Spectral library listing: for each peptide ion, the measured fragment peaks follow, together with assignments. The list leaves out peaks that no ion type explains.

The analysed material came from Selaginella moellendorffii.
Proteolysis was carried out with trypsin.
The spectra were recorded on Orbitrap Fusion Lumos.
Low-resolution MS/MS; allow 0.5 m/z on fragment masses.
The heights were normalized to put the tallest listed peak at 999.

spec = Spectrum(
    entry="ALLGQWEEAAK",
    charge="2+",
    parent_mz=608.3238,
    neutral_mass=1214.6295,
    peak_list=[(298.2,99,"b3"),(516.5,999,"y9²⁺"),(547.3,129,"y5"),(599.2,478,"parent-H2O²⁺"),(669.4,79,"b6"),(733.4,347,"y6"),(734.5,100,"y6 iso1"),(780.7,77,"b7-H2O"),(861.6,107,"y7"),(918.7,767,"y8"),(919.6,312,"y8 iso1"),(1031.8,273,"y9"),(1032.8,170,"y9 iso1"),(1069.7,109,"b10"),(1070.8,76,"b10 iso1")]
)
Confidence: very high

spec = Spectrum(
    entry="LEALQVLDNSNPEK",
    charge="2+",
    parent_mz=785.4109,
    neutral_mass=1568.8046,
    peak_list=[(314.3,131,"b3"),(373.3,280,"y3"),(487.4,166,"y4"),(555.5,184,"b5"),(574.4,112,"y5"),(654.6,405,"b6"),(655.6,173,"b6 iso1"),(664.6,155,"y12²⁺"),(688.5,256,"y6"),(750.5,107,"b7-NH3"),(767.7,618,"b7"),(768.7,344,"b7 iso1"),(776.9,531,"parent-H2O²⁺"),(803.6,572,"y7"),(804.6,338,"y7 iso1"),(882.8,124,"b8"),(916.7,999,"y8"),(917.6,524,"y8 iso1"),(1015.7,604,"y9"),(1016.8,421,"y9 iso1"),(1083.9,207,"b10"),(1084.9,114,"b10 iso1"),(1143.8,441,"y10"),(1144.9,299,"y10 iso1"),(1179.8,199,"b11-H2O"),(1180.9,225,"b11-NH3"),(1197.9,349,"b11"),(1198.8,293,"b11 iso1")]
)
Confidence: very high